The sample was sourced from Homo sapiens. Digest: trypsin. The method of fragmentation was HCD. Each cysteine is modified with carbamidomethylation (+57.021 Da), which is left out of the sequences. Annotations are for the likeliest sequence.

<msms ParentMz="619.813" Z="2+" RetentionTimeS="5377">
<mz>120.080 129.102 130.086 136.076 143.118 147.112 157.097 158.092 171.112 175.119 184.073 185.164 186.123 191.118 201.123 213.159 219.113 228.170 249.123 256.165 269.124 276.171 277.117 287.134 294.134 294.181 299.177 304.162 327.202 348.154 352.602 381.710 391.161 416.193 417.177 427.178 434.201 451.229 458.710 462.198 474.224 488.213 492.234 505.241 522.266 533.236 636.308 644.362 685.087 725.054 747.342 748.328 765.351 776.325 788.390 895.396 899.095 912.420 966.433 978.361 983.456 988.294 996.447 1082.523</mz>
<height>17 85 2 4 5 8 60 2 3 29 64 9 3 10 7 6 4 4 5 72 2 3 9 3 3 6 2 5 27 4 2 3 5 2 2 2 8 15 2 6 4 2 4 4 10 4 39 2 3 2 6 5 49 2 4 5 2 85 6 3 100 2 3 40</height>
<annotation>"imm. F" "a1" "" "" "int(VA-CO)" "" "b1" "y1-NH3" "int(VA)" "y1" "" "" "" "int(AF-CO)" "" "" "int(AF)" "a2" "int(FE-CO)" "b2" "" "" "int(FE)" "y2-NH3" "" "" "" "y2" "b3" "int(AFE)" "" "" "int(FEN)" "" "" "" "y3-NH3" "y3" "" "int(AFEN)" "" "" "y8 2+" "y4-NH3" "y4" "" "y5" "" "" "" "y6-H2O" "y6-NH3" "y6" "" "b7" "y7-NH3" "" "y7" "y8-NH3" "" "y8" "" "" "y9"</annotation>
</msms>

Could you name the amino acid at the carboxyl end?
R (arginine).

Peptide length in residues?
Its length is 10 residues.

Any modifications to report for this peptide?
Yes, it is modified: carbamylation on the N-terminus.

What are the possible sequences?
* [+43.0058]-IVAFENAFER 99%

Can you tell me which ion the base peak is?
The peak at m/z 983.456 is the ion y8, which here means the last 8 residues (AFENAFER), charge 1+.

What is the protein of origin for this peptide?
General vesicular transport factor p115 (USO1, O60763), residues 203 to 212.

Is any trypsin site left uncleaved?
Missed sites: 0.